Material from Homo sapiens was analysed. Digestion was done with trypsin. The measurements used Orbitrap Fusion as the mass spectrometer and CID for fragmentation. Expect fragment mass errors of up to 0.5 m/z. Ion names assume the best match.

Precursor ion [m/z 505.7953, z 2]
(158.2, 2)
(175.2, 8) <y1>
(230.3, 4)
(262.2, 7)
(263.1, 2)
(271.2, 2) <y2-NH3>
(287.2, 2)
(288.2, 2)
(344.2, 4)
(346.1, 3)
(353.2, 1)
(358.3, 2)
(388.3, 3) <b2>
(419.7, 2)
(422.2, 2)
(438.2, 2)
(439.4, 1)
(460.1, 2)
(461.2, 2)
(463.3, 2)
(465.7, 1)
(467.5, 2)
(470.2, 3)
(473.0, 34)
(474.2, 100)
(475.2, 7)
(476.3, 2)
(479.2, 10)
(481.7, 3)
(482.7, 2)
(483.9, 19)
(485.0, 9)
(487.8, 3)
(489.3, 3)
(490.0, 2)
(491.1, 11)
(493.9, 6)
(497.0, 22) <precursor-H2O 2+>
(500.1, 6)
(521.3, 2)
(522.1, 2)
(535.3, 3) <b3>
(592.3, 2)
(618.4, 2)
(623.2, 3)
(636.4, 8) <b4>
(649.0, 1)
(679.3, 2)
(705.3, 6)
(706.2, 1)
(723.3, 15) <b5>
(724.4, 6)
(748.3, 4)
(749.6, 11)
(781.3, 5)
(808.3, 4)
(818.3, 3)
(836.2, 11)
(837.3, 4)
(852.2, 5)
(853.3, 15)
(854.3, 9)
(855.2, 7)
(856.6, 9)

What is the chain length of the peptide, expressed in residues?
Number of residues: 7.

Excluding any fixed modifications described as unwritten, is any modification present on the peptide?
Yes, it has a TMT 6/10/11-plex tag on the N-terminus.

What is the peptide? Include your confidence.
(tmt)-GTFTSLR
Confidence: near certain

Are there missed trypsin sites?
No missed sites.

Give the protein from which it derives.
Slit homolog 1 protein (SLIT1, O75093), residues 423 to 429.

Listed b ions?
b2, b3, b4 and b5.